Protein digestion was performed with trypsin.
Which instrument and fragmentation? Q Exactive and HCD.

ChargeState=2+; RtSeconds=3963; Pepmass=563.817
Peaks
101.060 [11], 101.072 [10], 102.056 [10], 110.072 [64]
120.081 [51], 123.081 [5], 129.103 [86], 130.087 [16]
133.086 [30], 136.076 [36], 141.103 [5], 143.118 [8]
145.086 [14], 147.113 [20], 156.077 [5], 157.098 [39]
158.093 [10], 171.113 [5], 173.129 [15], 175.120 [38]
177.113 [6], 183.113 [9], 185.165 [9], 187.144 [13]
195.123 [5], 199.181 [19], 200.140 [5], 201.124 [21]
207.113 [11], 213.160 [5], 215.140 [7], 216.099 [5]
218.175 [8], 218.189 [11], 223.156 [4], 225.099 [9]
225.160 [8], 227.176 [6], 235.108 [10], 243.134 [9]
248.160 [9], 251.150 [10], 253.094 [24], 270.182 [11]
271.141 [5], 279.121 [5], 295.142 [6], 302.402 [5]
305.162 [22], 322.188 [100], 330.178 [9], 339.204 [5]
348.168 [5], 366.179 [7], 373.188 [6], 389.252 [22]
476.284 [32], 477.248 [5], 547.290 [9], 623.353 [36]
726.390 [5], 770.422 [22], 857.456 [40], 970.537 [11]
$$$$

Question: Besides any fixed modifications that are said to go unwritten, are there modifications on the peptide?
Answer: Yes. The peptide carries the following: a diglycine remnant of ubiquitin on K8.

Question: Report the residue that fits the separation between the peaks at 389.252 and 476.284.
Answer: A difference of 87.032 is observed; it matches serine (S), residue mass 87.032.

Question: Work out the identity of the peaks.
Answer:
y1 147.113
y2 389.252
y3 476.284
y4 623.353
y5 770.422
y6 857.456
y7 970.537
b2 157.098
b3 270.182
y1-NH3 130.087
b4-H2O 339.204
a2 129.103
internal FSK[GG] 477.248
Imm-F 120.081

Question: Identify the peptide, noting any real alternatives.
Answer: GVLSFFSK[GG]K
Conf.: 99%
Could also be: none found

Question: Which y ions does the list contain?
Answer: y1, y2, y3, y4, y5, y6 and y7.